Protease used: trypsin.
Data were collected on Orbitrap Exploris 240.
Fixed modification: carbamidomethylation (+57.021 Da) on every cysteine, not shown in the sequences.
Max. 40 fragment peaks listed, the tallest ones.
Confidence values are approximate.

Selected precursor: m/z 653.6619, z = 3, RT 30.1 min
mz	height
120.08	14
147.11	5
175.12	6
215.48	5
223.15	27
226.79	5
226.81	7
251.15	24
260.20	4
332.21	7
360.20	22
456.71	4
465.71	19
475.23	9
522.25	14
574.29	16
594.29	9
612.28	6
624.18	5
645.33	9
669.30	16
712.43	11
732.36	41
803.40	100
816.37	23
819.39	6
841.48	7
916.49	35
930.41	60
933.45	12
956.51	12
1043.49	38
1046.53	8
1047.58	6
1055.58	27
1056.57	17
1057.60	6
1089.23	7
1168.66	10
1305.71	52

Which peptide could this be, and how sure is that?
TGHTSGAGFNLIASAVDGQR (firm)

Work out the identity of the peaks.
803.40 -> y8; 930.41 -> b10; 732.36 -> y7; 1043.49 -> b11; 916.49 -> y9; 816.37 -> b9; 360.20 -> y3; 465.71 -> b10^2; 574.29 -> y5; 669.30 -> b8; 120.08 -> Imm-F; 522.25 -> b11^2; 475.23 -> y4; 645.33 -> y6; 175.12 -> y1; 612.28 -> b7
Probable second peptide in the scan: HLVDEPQNLIK (2+), giving 147.11 -> y1; 251.15 -> b2; 260.20 -> y2; 594.29 -> b5; 712.43 -> y6; 841.48 -> y7; 933.45 -> b8; 956.51 -> y8; 1046.53 -> b9; 1055.58 -> y9; 1168.66 -> y10